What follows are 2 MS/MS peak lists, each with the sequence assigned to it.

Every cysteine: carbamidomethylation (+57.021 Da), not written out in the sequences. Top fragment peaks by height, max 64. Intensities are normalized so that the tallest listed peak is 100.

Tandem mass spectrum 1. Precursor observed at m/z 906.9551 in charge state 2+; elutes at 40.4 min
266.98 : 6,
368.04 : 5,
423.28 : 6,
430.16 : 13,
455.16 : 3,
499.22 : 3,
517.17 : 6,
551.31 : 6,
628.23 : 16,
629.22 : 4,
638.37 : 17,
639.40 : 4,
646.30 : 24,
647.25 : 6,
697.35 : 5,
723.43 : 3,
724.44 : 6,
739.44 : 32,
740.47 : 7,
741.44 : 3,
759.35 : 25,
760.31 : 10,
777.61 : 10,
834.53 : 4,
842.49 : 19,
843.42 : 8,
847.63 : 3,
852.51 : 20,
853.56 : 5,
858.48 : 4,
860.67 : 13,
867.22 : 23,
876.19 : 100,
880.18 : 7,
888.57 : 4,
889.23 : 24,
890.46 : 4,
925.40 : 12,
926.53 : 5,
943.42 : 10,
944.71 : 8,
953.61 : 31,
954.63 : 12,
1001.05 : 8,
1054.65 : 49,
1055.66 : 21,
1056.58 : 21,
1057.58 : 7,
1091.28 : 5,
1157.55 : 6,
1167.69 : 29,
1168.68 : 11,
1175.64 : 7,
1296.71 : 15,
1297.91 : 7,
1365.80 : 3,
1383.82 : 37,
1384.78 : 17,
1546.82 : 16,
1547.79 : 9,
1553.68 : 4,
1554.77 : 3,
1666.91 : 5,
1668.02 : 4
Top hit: (fo)-THYSELTTLTSQYIK
Estimated confidence: strong
Formula: C81H125N19O28 | Mass error: +0.8 ppm | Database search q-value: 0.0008 | Taxon: Homo sapiens
Annotated peaks: 423.28 = y3+; 551.31 = y4+; 638.37 = y5+; 739.44 = y6+; 852.51 = y7+; 953.61 = y8+; 1054.65 = y9+; 1167.69 = y10+; 1296.71 = y11+; 1383.82 = y12+; 1546.82 = y13+; 430.16 = b3+; 517.17 = b4+; 646.30 = b5+; 759.35 = b6+; 1175.64 = b10+; 1553.68 = b13+; 777.61 = b13++; 834.53 = y7-H2O+; 1365.80 = y12-H2O+; 499.22 = b4-H2O+; 628.23 = b5-H2O+; 943.42 = b8-H2O+; 1157.55 = b10-H2O+; 842.49 = y14++ or b7-H2O+; 639.40 = y5+ isotope; 647.25 = b5+ isotope; 740.47 = y6+ isotope; 760.31 = b6+ isotope; 853.56 = y7+ isotope; 954.63 = y8+ isotope; 1055.66 = y9+ isotope; 1168.68 = y10+ isotope; 1384.78 = y12+ isotope; 1547.79 = y13+ isotope; 1554.77 = b13+ isotope

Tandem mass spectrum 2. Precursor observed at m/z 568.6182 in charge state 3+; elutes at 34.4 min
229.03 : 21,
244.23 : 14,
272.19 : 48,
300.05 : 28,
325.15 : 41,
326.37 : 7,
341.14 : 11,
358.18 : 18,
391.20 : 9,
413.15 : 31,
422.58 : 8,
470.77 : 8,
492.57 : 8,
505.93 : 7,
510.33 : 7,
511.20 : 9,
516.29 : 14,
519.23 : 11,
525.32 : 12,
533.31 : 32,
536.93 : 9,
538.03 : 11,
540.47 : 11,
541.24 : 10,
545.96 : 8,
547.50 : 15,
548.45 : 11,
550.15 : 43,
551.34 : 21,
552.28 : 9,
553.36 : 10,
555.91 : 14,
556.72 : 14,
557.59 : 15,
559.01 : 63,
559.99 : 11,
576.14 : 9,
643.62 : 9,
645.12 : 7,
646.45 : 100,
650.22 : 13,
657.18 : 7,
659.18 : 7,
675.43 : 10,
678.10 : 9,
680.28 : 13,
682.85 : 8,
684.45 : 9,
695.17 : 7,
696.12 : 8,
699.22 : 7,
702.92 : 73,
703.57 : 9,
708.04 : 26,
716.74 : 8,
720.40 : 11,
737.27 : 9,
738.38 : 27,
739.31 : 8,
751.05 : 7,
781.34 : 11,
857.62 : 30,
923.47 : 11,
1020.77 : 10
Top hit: (fo)-EAALYPHLPPEADPR
Estimated confidence: strong
Formula: C77H114N20O24 | Mass error: +0.8 ppm | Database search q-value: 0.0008 | Taxon: Homo sapiens
Annotated peaks: 272.19 = y2+; 781.34 = y7+; 391.20 = y7++; 646.45 = y11++; 702.92 = y12++; 738.38 = y13++; 492.57 = y13+++; 229.03 = b2+; 300.05 = b3+; 413.15 = b4+; 576.14 = b5+; 923.47 = b8+; 511.20 = b9++; 559.01 = b10++; 659.18 = b12++; 716.74 = b13++; 555.91 = y10-H2O++; 550.15 = b10-H2O++; 708.04 = b13-H2O++; 516.29 = y9++ or y14+++

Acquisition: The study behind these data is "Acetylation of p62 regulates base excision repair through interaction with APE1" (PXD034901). Source species: Homo sapiens. Recorded for this sample: material: cells; genotype: Flag-p62 K264Q (acetylation-mimic) expression; treatment: pull-down bait Flag-p62-K264Q; extract: Flag-M2 affinity purification. Digested with trypsin. Note that the data were acquired on LTQ Orbitrap Elite with CID fragmentation. Fragment tolerance: 0.5 m/z.